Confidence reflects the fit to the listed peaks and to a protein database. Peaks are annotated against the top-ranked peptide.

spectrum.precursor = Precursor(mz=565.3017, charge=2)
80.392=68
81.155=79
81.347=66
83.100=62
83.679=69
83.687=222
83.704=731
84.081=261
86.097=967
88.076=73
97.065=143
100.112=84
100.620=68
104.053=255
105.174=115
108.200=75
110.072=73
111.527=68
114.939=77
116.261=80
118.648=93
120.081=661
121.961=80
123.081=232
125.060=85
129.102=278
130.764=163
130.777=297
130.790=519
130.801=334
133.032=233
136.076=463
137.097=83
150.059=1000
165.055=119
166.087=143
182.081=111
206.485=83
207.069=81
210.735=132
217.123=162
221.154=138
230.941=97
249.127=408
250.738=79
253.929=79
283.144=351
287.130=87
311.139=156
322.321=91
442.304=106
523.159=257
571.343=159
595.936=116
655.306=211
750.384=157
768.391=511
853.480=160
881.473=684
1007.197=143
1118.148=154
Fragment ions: 150.059 y1 +M | 249.127 y2 +V | 311.139 b2 +FY | 655.306 b5 +TKD | 768.391 b6 +L | 881.473 b7 +I | 750.384 b6-H2O | 283.144 a2 | 853.480 a7 | 84.081 imm K-NH3 | 86.097 imm L/I | 104.053 imm M | 120.081 imm F | 136.076 imm Y
Best candidate: FYTKDLIVM
Confidence in the match: almost certain, 99%
Elemental formula: C54H84N10O14S; Precursor error: -0.1 ppm; Share of listed intensity explained: 48%; Bonds covered: 5 of 8; Source protein: Integrin alpha-4 (ITGA4, P13612); Position in protein: 205-213; Organism: Homo sapiens; Order taken from the database: F1-Y2, T3-D5

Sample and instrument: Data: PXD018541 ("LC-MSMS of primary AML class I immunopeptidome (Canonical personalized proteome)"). Organism(s): Homo sapiens. Sample conditions: material: leukemic blasts; clinical group: acute myeloid leukemia; extract: MHC class I peptides. The experiment did not involve protease digestion of the sample. Recorded on Q Exactive HF.